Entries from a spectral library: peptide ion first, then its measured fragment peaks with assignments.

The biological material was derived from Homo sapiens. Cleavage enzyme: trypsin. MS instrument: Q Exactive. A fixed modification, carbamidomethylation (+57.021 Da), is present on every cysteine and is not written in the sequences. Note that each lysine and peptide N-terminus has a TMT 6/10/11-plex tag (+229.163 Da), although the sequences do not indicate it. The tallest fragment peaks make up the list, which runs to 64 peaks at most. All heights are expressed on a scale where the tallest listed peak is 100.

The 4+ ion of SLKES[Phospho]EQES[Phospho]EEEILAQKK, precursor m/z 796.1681
136.08:14
155.13:9
156.12:7
173.15:16
175.16:9
186.15:11
230.17:100 (whole tag)
248.18:8
317.20:14 (b1)
376.27:33 (y1)
394.28:8 (b3++)
430.29:11 (b2)
444.80:9
458.80:13 (b4++)
466.82:19 (y4++)
493.31:20 (b5-H3PO4++)
520.25:8
523.36:16 (y5++)
543.83:9
557.83:17 (b6-H3PO4++)
574.34:7
579.90:9 (y6++)
607.86:10
621.86:15 (b7-H3PO4++)
644.42:9 (y7++)
648.30:16
672.38:8
686.38:13 (b8-H3PO4++)
719.34:11
720.89:7
721.39:9
729.90:7
733.53:11 (y2)
742.67:8
742.92:27
743.17:14
747.18:47
747.43:76
747.68:52
751.68:36
751.93:46
752.18:41
756.43:8
767.42:7
771.92:20
772.17:9
777.51:9
778.51:10
785.41:10
802.45:8
849.93:11
858.94:7
861.59:12 (y3)
873.48:13
882.40:10
891.59:8
914.45:23
923.45:9
932.63:20 (y4)
938.19:11
943.86:19
950.20:14
1034.53:10
1045.71:14 (y5)
Estimated probability: 0.99